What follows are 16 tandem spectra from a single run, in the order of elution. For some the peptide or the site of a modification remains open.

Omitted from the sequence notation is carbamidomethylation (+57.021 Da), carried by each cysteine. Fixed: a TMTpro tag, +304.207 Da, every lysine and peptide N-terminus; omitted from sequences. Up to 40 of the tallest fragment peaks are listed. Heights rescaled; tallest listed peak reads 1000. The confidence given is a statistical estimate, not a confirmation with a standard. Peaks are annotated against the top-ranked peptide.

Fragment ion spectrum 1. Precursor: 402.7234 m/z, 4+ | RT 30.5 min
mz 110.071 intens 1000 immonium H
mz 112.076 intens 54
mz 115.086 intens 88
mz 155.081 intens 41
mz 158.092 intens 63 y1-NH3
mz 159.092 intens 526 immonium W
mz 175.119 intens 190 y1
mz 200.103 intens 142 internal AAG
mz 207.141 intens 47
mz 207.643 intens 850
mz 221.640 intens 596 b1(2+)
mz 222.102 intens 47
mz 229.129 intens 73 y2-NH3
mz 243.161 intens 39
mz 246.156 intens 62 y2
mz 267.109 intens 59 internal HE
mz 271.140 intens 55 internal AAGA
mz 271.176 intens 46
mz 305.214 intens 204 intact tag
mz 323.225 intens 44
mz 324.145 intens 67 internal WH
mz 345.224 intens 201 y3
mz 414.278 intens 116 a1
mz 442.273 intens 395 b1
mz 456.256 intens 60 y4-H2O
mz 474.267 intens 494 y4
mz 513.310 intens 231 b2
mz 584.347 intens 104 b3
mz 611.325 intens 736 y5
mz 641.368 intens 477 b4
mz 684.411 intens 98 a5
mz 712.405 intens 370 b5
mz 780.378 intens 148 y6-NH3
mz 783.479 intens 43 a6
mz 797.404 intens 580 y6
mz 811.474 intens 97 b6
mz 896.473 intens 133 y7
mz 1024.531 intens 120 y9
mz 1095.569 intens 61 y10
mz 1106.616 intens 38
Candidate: HAAGAVWHEVAR
Conf.: secure, 99%
Modified residues: only the fixed ones
Theoretical neutral mass: 1606.8653 Da
Backbone bonds with an ion: 11 of 11
Residues whose order the peaks leave open: none

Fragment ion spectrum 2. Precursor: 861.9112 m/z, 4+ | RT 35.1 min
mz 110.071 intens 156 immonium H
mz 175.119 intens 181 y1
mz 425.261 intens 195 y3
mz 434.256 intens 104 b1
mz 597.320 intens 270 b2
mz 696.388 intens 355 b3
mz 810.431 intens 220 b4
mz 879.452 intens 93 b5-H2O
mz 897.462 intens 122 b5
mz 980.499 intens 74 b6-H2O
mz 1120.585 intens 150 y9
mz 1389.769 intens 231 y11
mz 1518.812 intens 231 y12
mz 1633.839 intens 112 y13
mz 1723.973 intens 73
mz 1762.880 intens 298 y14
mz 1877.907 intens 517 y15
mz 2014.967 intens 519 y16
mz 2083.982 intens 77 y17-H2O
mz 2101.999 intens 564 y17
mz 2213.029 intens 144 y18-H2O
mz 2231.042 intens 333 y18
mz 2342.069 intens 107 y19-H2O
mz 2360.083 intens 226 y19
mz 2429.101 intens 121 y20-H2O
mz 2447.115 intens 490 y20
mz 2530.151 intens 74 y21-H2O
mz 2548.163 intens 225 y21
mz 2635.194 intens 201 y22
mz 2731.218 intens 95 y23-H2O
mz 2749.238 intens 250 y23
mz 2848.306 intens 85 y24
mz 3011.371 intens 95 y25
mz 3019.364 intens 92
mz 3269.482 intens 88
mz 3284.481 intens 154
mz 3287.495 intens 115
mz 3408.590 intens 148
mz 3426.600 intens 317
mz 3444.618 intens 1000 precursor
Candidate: EYVNSTSEESHDEDEIRPVQQQDLHR
Conf.: secure, 99%
Modified residues: only the fixed ones
Theoretical neutral mass: 3443.6150 Da
Backbone bonds with an ion: 18 of 25
Residues whose order the peaks leave open: I16-R17, P18-D23, L24-H25

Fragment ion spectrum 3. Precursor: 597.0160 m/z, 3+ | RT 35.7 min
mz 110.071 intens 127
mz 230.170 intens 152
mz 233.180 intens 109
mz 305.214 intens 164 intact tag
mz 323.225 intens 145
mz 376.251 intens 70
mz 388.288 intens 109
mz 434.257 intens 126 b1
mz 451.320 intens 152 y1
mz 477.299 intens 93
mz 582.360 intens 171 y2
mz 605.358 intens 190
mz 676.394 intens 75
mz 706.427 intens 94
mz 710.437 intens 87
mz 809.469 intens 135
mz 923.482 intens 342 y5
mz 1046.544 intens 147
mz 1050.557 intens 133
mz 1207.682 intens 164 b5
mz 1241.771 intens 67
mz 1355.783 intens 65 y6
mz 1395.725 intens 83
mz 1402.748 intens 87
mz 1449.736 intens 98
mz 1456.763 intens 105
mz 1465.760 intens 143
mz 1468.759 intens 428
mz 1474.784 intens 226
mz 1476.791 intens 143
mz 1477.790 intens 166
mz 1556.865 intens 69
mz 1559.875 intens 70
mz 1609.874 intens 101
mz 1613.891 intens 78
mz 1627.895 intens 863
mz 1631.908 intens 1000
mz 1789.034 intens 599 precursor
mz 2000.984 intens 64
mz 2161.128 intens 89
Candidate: EKPEDMK
Conf.: probable, 90%
Modified residues: only the fixed ones
Theoretical neutral mass: 1788.0273 Da
Backbone bonds with an ion: 4 of 6
Residues whose order the peaks leave open: P3-D5

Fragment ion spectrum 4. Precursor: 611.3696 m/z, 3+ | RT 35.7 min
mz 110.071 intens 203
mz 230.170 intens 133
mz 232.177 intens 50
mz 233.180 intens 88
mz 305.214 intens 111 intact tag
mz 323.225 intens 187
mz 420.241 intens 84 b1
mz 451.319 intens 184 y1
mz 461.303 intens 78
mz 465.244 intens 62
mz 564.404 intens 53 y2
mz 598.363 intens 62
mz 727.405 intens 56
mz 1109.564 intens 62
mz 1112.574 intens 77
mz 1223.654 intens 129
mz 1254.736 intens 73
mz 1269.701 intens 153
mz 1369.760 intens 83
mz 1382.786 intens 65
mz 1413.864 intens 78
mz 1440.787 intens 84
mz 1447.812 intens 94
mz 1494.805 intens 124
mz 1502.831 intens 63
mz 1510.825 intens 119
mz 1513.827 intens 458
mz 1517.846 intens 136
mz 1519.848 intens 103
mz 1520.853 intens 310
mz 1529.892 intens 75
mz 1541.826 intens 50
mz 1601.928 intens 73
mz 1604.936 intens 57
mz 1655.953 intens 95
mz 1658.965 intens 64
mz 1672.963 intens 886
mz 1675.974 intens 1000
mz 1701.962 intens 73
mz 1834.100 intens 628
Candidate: DKTGEEIK
Conf.: probable, 90%
Modified residues: only the fixed ones
Theoretical neutral mass: 1831.0873 Da
Backbone bonds with an ion: 3 of 7
Residues whose order the peaks leave open: K2-E6

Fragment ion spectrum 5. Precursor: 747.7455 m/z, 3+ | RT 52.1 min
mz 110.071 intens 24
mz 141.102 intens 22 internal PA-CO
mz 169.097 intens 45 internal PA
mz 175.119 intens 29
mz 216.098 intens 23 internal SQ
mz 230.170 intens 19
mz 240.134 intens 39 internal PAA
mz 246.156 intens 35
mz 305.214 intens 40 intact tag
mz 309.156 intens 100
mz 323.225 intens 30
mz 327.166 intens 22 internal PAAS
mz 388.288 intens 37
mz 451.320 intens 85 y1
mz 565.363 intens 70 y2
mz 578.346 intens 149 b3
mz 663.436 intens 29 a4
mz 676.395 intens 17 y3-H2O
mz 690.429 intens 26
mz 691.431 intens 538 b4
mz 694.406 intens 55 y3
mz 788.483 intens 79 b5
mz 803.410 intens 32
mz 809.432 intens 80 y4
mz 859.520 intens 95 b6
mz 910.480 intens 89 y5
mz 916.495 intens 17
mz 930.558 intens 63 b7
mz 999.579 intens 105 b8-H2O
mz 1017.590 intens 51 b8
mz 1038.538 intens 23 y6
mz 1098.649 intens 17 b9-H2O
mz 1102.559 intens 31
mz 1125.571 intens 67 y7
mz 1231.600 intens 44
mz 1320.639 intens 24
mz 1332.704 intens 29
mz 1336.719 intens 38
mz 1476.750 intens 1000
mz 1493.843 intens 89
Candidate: TTALPAASVSQTDENK
Conf.: secure, 99%
Modified residues: only the fixed ones
Theoretical neutral mass: 2240.2145 Da
Backbone bonds with an ion: 13 of 15
Residues whose order the peaks leave open: T1-A3

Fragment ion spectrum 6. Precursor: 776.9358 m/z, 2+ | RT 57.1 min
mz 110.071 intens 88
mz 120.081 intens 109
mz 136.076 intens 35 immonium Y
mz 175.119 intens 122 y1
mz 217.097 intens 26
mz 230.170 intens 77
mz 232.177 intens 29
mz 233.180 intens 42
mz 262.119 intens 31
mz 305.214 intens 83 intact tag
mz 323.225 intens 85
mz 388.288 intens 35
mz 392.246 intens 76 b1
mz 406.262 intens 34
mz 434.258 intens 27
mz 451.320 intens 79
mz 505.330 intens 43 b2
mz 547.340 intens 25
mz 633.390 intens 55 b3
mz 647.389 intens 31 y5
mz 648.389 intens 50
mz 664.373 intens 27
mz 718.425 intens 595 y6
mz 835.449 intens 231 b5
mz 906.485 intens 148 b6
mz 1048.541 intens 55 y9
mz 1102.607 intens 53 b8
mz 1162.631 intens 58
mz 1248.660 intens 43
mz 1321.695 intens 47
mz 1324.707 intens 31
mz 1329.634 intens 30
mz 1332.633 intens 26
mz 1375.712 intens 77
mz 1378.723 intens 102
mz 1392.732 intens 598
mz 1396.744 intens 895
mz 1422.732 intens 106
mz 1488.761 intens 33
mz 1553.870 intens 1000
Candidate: SIQSDAPVYLR
Conf.: secure, 99%
Modified residues: only the fixed ones
Theoretical neutral mass: 1551.8581 Da
Backbone bonds with an ion: 7 of 10
Residues whose order the peaks leave open: S4-D5, P7-V8, Y9-L10

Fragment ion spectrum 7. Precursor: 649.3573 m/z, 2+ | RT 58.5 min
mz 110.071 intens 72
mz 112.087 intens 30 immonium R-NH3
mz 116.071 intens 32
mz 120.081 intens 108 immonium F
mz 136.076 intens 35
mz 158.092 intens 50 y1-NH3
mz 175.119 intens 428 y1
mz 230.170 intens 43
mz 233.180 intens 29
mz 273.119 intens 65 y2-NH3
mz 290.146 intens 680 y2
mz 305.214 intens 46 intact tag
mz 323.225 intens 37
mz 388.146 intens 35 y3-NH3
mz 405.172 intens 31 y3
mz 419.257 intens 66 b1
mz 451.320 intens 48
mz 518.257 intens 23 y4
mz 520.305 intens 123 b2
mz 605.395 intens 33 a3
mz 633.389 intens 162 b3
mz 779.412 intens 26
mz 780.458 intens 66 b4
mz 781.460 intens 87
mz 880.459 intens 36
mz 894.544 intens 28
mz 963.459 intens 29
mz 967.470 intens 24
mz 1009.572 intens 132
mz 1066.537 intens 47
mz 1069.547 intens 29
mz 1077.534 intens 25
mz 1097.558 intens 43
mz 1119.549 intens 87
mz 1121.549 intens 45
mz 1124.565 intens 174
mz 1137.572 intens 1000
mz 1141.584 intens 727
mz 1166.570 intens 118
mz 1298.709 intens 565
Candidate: NTLFLDDR
Conf.: secure, 99%
Modified residues: only the fixed ones
Theoretical neutral mass: 1296.6999 Da
Backbone bonds with an ion: 7 of 7
Residues whose order the peaks leave open: none

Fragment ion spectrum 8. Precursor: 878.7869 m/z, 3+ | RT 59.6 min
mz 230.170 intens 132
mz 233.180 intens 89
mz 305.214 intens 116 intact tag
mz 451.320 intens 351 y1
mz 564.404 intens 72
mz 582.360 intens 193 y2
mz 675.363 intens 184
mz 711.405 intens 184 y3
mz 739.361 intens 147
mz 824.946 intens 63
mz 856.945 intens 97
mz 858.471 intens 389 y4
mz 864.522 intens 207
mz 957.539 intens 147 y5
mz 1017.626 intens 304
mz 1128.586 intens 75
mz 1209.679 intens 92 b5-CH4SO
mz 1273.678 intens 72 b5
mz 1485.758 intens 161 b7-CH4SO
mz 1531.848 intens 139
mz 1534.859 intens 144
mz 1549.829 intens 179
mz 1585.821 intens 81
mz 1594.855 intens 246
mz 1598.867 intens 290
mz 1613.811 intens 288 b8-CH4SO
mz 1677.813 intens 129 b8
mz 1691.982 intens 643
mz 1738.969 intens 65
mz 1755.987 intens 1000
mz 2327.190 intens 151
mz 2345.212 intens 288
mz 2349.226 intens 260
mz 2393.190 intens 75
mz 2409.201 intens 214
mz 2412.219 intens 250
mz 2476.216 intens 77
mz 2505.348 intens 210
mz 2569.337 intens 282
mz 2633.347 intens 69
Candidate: KM(+15.99)EMEM(+15.99)EQVFEMK
Conf.: uncertain, 50%
Runners-up: KMEM(+15.99)EM(+15.99)EQVFEMK - uncertain, 45%

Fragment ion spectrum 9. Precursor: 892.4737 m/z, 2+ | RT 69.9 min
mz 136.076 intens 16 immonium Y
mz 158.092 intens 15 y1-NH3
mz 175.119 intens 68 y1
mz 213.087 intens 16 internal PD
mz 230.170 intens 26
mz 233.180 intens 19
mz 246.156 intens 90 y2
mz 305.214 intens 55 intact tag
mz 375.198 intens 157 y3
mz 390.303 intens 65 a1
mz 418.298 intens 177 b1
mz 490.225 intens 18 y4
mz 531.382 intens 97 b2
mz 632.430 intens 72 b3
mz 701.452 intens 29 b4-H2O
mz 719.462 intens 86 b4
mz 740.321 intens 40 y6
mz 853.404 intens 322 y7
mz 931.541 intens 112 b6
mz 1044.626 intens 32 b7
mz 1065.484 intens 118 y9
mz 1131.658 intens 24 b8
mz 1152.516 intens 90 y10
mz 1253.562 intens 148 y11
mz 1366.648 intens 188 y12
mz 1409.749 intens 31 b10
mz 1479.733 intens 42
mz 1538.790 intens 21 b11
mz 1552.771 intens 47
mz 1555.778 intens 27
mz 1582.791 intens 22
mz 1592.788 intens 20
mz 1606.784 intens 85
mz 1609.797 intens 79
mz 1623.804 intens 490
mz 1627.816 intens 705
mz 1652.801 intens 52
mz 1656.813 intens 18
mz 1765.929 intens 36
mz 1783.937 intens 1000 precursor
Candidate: LLTSPDISYDEAR
Conf.: secure, 99%
Modified residues: only the fixed ones
Theoretical neutral mass: 1782.9324 Da
Backbone bonds with an ion: 11 of 12
Residues whose order the peaks leave open: P5-D6

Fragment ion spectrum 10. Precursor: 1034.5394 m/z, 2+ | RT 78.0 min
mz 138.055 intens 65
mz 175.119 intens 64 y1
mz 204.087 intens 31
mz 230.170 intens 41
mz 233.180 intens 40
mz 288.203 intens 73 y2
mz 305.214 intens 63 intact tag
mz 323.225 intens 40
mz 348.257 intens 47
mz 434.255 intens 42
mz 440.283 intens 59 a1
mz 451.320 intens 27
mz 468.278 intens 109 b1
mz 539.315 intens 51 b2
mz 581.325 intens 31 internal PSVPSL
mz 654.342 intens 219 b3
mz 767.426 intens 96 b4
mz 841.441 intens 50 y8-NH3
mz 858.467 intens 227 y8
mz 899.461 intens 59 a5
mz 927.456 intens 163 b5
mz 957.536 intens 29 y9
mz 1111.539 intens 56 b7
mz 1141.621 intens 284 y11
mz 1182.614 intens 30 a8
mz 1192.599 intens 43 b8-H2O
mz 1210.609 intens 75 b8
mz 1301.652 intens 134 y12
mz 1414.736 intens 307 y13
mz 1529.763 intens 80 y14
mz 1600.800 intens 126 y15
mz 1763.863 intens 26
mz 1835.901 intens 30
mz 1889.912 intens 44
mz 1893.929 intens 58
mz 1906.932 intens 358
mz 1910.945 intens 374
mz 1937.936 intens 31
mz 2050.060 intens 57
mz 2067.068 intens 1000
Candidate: YADLCPSVPSLSGEIR
Conf.: secure, 99%
Modified residues: only the fixed ones
Theoretical neutral mass: 2067.0631 Da
Backbone bonds with an ion: 9 of 15
Residues whose order the peaks leave open: P6-S7, P9-E14

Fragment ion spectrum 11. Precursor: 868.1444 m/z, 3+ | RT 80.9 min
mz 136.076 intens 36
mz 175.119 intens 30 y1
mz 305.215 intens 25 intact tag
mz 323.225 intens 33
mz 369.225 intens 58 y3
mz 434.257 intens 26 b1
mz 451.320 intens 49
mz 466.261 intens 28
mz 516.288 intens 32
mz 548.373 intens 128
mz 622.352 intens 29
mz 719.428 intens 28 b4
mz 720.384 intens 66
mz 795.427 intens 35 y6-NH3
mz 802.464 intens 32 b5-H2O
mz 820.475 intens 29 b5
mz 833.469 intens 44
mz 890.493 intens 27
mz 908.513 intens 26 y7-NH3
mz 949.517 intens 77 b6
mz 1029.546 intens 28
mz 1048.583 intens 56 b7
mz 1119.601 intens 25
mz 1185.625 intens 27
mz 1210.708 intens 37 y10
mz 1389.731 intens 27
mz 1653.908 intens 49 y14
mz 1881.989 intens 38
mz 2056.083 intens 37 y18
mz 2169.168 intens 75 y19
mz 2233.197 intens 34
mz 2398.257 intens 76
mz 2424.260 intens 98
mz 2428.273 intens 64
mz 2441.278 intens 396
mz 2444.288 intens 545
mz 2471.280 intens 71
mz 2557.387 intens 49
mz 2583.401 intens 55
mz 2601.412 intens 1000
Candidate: ELTATEVQSETALLTWRPPR
Conf.: probable, 90%
Modified residues: only the fixed ones
Theoretical neutral mass: 2601.4087 Da
Backbone bonds with an ion: 9 of 19
Residues whose order the peaks leave open: T3-A4, Q8-E10, T11-R17

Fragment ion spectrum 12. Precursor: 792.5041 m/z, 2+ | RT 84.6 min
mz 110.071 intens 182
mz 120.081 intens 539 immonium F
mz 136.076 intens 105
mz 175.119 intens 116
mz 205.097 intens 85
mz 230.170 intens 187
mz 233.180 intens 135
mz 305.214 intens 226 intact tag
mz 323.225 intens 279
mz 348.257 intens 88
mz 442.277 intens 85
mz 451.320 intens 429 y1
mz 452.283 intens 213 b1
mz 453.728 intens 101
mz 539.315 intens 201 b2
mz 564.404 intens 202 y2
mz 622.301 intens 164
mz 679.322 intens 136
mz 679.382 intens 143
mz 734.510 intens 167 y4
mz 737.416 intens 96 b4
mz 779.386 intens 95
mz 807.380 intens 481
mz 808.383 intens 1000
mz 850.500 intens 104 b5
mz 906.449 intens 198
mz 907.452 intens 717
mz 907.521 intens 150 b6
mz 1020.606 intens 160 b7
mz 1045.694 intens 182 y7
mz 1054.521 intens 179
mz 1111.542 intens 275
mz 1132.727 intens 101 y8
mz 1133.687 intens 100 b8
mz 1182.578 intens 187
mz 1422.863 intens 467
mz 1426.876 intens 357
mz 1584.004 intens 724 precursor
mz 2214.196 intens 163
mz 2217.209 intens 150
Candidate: FSPTLGILK
Conf.: secure, 99%
Modified residues: only the fixed ones
Theoretical neutral mass: 1582.9944 Da
Backbone bonds with an ion: 7 of 8
Residues whose order the peaks leave open: P3-T4

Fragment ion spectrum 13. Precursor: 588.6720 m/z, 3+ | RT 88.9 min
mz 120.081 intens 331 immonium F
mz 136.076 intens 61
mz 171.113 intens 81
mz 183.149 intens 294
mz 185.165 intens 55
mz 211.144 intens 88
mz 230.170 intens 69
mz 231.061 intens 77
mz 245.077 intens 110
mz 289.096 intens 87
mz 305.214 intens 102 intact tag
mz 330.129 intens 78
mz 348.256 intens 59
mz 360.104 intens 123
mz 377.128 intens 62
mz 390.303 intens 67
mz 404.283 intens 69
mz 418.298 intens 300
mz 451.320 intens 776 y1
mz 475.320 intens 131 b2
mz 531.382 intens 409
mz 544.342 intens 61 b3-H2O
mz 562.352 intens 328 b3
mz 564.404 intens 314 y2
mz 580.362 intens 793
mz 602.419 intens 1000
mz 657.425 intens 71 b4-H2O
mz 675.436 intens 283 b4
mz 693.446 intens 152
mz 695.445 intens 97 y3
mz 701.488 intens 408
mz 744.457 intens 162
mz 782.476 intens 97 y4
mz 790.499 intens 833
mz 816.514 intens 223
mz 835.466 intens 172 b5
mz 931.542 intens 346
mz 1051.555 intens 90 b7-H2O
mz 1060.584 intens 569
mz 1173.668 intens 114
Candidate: GISICFSMLK
Conf.: secure, 98%
Modified residues: only the fixed ones
Theoretical neutral mass: 1762.9971 Da
Backbone bonds with an ion: 8 of 9
Residues whose order the peaks leave open: G1-I2

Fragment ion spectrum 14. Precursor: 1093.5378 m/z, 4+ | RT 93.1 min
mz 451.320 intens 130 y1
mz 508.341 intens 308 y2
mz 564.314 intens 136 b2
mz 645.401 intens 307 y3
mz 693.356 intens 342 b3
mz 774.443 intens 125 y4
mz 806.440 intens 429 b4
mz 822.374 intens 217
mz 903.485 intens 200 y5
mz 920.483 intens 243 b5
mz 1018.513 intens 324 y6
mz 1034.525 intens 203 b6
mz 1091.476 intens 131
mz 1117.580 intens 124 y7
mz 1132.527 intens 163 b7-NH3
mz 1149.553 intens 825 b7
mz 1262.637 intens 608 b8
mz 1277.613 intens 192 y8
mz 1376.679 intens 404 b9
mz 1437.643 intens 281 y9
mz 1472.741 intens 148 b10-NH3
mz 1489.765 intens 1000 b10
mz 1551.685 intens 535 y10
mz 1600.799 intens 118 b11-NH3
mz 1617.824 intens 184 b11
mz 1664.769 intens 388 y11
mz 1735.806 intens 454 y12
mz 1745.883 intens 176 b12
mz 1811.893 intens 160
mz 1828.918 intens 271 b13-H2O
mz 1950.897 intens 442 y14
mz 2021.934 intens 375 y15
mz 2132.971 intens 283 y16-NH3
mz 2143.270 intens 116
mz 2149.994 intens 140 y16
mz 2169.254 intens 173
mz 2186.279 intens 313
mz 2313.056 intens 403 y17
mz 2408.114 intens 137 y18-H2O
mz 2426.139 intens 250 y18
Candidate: MQELNNDINLQQTVIYQASQALNCCVDEEHGK
Conf.: secure, 99%
Modified residues: only the fixed ones
Theoretical neutral mass: 4370.1227 Da
Backbone bonds with an ion: 28 of 31
Residues whose order the peaks leave open: M1-Q2, T13-V14, S19-Q20

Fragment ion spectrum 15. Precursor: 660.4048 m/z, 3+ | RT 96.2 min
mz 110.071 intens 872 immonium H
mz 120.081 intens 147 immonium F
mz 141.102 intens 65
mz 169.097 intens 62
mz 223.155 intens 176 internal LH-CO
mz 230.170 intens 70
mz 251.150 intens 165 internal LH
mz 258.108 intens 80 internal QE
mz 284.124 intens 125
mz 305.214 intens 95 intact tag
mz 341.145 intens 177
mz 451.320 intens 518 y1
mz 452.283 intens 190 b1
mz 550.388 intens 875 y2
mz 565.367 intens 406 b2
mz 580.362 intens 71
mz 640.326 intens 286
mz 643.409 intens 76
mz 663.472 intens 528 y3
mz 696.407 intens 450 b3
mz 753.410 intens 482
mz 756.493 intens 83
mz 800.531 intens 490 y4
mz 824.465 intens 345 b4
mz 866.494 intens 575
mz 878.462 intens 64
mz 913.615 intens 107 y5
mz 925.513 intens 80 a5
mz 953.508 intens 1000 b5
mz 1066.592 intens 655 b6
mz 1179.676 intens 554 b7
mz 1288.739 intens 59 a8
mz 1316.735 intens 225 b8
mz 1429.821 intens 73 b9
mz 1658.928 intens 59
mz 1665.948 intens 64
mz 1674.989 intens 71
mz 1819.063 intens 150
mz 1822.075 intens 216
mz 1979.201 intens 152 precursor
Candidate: FIMQELLHIVK
Conf.: secure, 99%
Modified residues: only the fixed ones
Theoretical neutral mass: 1978.1935 Da
Backbone bonds with an ion: 10 of 10
Residues whose order the peaks leave open: none

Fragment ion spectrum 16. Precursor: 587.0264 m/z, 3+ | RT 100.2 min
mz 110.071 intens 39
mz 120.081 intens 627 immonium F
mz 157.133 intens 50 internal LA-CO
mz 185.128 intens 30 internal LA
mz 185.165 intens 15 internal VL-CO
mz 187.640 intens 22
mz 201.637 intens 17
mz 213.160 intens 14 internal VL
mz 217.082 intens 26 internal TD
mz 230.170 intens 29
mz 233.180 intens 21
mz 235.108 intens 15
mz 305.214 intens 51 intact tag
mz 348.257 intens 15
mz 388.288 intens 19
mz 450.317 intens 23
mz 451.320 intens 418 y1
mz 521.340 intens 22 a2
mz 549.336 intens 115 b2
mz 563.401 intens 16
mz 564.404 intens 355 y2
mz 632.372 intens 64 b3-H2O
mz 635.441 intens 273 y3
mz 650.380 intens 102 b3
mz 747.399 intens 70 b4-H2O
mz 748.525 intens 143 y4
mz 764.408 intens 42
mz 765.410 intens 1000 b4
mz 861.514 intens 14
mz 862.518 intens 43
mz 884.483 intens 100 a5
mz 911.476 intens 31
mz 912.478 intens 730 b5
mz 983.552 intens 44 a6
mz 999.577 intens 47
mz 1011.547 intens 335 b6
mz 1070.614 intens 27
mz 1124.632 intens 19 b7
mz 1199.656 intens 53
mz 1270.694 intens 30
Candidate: PFTDFVLALK
Conf.: secure, 99%
Modified residues: only the fixed ones
Theoretical neutral mass: 1758.0577 Da
Backbone bonds with an ion: 8 of 9
Residues whose order the peaks leave open: P1-F2

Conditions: The biological source of the sample is Rattus norvegicus. Experimental condition: material: hippocampus; time: aged (70 weeks old at start); tmt mix: ethanol gavage and water gavage rats; fraction: 24. For digestion, trypsin was used. Instrument: Q Exactive HF.